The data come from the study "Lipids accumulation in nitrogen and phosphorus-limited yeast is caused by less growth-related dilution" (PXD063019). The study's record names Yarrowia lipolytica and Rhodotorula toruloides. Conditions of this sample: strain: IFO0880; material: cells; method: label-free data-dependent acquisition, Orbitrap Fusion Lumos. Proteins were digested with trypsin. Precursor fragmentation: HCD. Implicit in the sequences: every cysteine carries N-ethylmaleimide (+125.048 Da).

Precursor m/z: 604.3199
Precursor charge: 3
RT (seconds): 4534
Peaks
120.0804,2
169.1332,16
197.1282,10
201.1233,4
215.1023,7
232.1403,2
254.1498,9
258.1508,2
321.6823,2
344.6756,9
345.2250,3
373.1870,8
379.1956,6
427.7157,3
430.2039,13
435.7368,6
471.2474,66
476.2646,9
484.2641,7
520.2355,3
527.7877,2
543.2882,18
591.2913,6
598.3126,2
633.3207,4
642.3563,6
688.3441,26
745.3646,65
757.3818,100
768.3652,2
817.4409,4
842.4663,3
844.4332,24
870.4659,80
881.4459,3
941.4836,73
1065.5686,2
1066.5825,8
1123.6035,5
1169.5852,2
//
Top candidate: RTGN[+0.9840]IVDIPVGPDMLGR
Chance of being right: 0.98
Modified residues: deamidation on N4 | Chemical formula: C77H131N23O25S | Monoisotopic mass: 1809.9407 Da | Error: -1.6 ppm | Share of listed intensity explained: 95% | Cleavages seen: 12 of 16 | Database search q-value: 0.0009 | Observed mass: 1809.938 Da | Residues the ladder does not order: R1-N4, G16-R17
Peak annotations: 232.1403: y2 | 345.2250: y3 | 476.2646: y4 | 591.2913: y5 | 688.3441: y6 | 344.6756: y6^2 | 745.3646: y7 | 373.1870: y7^2 | 844.4332: y8 | 941.4836: y9 | 471.2474: y9^2 | 527.7877: y10^2 | 430.2039: b4 | 543.2882: b5 | 642.3563: b6 | 321.6823: b6^2 | 757.3818: b7 | 379.1956: b7^2 | 870.4659: b8 | 435.7368: b8^2 | 484.2641: b9^2 | 1066.5825: b10 | 1123.6035: b11 | 842.4663: a8 | 598.3126: prec-H2O^3 | 169.1332: internal PV-CO | 197.1282: internal PV | 215.1023: internal VD | 254.1498: internal PVG